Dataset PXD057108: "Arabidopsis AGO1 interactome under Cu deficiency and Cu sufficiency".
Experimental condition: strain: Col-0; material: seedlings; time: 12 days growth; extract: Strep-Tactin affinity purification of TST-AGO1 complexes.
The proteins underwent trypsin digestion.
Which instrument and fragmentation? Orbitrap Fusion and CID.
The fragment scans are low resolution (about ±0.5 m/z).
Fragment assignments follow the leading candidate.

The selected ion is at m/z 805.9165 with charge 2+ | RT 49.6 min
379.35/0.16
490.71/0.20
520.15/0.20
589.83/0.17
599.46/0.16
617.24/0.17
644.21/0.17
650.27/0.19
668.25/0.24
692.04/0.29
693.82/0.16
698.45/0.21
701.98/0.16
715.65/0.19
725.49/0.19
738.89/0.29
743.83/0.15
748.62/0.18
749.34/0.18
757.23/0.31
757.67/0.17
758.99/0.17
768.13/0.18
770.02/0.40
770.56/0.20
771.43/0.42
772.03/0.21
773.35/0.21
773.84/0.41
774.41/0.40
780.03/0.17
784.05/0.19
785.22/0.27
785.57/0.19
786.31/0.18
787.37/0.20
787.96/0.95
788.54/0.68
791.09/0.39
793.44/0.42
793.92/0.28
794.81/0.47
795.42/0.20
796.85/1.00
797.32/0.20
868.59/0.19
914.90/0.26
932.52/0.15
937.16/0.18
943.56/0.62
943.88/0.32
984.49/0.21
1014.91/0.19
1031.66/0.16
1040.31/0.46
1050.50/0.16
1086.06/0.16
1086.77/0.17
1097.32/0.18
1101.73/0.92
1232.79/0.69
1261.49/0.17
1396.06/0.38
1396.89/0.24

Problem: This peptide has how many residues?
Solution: Length: 14 residues.

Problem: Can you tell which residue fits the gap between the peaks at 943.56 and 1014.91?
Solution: Observed 71.35, residue mass 71.04, matched to alanine (A).

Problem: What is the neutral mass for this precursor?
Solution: 1609.818 Da, i.e. (m/z − 1.00728) × 2.

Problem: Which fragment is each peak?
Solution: precursor-H2O++ at 796.85, y10 at 1101.73, y11 at 1232.79, y8 at 943.56, y12 at 1396.06, b6 at 668.25, y12 isotope at 1396.89, y12++ at 698.45, y7-H2O at 868.59, b7 at 725.49, y9 at 1014.91, y6 at 757.67, y11++ at 617.24, b3 at 379.35

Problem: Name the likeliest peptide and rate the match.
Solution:
1) SKYMSAGEIENILR, probability 99%

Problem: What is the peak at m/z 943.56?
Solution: The identity of the m/z 943.56 peak is y8: the last 8 residues (GEIENILR), charge 1+.

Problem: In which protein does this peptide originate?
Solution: Protein PAT1 homolog (PAT1, Q0WPK4), residues 389 to 402 (other genes whose proteins hold it: 2).

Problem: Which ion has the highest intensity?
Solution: That's precursor-H2O++ at m/z 796.85, in other words the whole peptide after loss of water.

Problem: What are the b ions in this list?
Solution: b3, b6 and b7.